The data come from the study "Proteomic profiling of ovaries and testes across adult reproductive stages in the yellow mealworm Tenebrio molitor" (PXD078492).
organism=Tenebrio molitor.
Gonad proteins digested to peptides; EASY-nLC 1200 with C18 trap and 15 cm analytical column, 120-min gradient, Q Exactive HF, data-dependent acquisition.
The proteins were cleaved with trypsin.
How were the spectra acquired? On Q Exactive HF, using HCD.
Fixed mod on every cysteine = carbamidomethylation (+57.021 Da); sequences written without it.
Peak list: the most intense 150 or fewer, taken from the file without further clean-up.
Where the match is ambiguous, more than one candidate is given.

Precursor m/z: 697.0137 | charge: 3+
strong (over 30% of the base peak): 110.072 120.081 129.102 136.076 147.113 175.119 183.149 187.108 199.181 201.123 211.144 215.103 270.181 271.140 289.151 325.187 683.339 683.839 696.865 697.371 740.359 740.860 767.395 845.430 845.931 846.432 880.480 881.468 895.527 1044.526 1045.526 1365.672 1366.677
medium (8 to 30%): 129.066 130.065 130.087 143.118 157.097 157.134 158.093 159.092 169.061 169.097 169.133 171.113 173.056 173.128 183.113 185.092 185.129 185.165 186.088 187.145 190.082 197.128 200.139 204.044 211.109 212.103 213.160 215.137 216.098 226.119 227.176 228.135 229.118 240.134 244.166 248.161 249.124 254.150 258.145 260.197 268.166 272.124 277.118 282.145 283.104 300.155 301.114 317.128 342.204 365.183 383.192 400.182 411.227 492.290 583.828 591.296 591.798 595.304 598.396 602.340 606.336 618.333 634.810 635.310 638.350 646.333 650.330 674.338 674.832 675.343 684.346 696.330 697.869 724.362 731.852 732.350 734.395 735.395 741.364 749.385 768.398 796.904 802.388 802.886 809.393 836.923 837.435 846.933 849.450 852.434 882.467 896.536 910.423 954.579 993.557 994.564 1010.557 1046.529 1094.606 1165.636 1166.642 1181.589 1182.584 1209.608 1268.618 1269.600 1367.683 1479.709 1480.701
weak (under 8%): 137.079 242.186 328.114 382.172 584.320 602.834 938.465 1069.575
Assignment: VDGQPLNPSHYFQNGLFR
Match confidence: 99%
Formula: C95H137N27O27 | Taxon: Tenebrio molitor | Observed mass: 2088.019 Da
Assignments:
110.07: immonium H
120.08: immonium F
136.08: immonium Y
137.08: immonium Y 13C
158.09: y1-NH3
175.12: y1
187.11: a2
215.10: b2
272.12: b3
301.11: internal DGQ
325.19: internal PLN
382.17: b4-H2O
400.18: b4
492.29: y4
591.30: y9^2
591.80: y9^2 13C
606.34: y5
634.81: y10^2
635.31: y10^2 13C
646.33: internal PLNPSH
674.34: y11-H2O^2
674.83: y11-NH3^2
683.34: y11^2
683.84: y11^2 13C
684.35: y11^2 13C2
724.36: b7
731.85: y12-NH3^2
732.35: y12-NH3^2 13C
734.40: y6
735.40: y6 13C
740.36: y12^2
740.86: y12^2 13C
741.36: y12^2 13C2
796.90: y13^2
836.92: y14-NH3^2
845.43: y14^2
845.93: y14^2 13C
846.43: y14^2 13C2
846.93: y14^2 13C3
881.47: y7
882.47: y7 13C
1044.53: y8
1045.53: y8 13C
1046.53: y8 13C2
1181.59: y9
1182.58: y9 13C
1268.62: y10
1365.67: y11
1366.68: y11 13C
1367.68: y11 13C2
1479.71: y12
1480.70: y12 13C